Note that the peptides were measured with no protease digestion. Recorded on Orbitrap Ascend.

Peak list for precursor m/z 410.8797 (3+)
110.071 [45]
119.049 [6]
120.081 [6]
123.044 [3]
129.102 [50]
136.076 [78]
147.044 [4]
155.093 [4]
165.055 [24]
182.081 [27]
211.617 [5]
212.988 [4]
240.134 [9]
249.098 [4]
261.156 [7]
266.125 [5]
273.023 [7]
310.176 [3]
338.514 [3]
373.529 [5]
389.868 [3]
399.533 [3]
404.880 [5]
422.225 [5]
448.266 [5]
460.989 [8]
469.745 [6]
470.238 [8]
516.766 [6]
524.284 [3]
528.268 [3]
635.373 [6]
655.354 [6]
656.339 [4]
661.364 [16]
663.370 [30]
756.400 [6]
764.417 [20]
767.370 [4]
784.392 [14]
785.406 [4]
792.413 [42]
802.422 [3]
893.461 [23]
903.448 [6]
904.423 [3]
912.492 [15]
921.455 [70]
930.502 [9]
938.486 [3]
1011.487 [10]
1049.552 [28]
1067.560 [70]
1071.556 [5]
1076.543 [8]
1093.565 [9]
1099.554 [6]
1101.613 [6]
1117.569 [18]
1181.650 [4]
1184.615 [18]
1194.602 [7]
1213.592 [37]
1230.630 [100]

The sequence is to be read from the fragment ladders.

A precursor at m/z 410.8797 with charge 3+ means a neutral mass of 1229.617 Da.

y-ion ladder, read starting at the C-terminus, from H2O plus a proton (19.018):
y1 182.081: +163.063 = Y
y2 310.176: +128.095 = K
y 1093.565: +783.389 = a stretch that the mass alone does not identify
Whole peptide (MH+) minus the last y ion: 137.06 = H

Start at 1.007 (a proton) and follow the b series from the N-terminus:
b2 266.125: +265.118 = possibly H + Q (order not shown)
b3 422.225: +156.100 = R
b5 663.370: +241.145 = possibly L/I + Q (order not shown)
b6 792.413: +129.043 = E
b7 921.455: +129.042 = E
b8 1049.552: +128.097 = K
Taking water and the last b ion from MH+ leaves 163.06 = Y

b 266.125 plus y 1093.565 differs from the neutral mass plus two protons by 128.06 = Q

Result: HQR(241.145 Da)EEKY, incomplete where a mass is shown.

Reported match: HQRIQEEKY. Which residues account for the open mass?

IQ accounts for the 241.145 gap (calc. 241.143).
Calculated mass 1229.615 Da; observed 1229.617 Da.

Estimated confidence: high
Annotated peaks:
m/z 110.07: H immonium
m/z 136.08: Y immonium
m/z 182.08: y1
m/z 211.62: b3²⁺
m/z 249.10: b2-NH3
m/z 266.13: b2
m/z 310.18: y2
m/z 404.88: prec-H2O³⁺
m/z 422.23: b3
m/z 516.77: b8-NH3²⁺
m/z 635.37: a5
m/z 663.37: b5
m/z 764.42: a6
m/z 792.41: b6
m/z 893.46: a7
m/z 903.45: b7-H2O
m/z 904.42: b7-NH3
m/z 921.46: b7
m/z 1049.55: b8
m/z 1076.54: y8-NH3
m/z 1093.57: y8
m/z 1230.63: prec